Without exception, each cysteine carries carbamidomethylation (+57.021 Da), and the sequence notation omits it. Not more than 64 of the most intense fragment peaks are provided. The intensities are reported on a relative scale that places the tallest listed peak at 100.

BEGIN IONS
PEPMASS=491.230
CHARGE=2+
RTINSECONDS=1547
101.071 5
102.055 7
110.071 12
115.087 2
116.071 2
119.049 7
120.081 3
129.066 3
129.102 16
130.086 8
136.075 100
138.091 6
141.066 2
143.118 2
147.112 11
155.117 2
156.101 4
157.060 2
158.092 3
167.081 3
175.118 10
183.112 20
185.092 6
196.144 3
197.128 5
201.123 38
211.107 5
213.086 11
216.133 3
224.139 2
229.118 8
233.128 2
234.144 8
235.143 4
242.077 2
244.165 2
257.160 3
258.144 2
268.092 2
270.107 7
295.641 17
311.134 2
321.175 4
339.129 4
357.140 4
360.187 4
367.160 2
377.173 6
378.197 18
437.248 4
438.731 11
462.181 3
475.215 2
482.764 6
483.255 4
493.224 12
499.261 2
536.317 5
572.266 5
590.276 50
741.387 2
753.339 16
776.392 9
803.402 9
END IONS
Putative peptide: EVYPDGSSK
Conf.: secure
Lower-ranked matches: none in contention
Modifications: none
Monoisotopic mass: 980.4451 Da
Bond coverage: 7 of 8
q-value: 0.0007
Residues the ladder does not order: E1-V2
Peak labels: a1 at 102.055, y1-18 at 129.102, y1-17 at 130.086, immonium Y at 136.075, y1 at 147.112, internal-PD-28 at 185.092, a2 at 201.123, b2-18 at 211.107, internal-PD at 213.086, y2-18 at 216.133, b2 at 229.118, y2 at 234.144, internal-PDG at 270.107, y6^2+ at 295.641, y3 at 321.175, internal-PDGS at 357.140, y4-18 at 360.187, y7^2+ at 377.173, y4 at 378.197, y5-18 at 475.215, y5 at 493.224, y6-18 at 572.266, y6 at 590.276, y7 at 753.339

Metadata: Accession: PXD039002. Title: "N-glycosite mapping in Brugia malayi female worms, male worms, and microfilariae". Species of origin: Brugia malayi. The sample: material: microfilariae; time: microfilariae; treatment: PNGase F deglycosylation in 18O water; extract: total tryptic peptides (no enrichment). The peptides result from digestion with trypsin. The mass spectrometer used was Q Exactive, with HCD as the fragmentation method.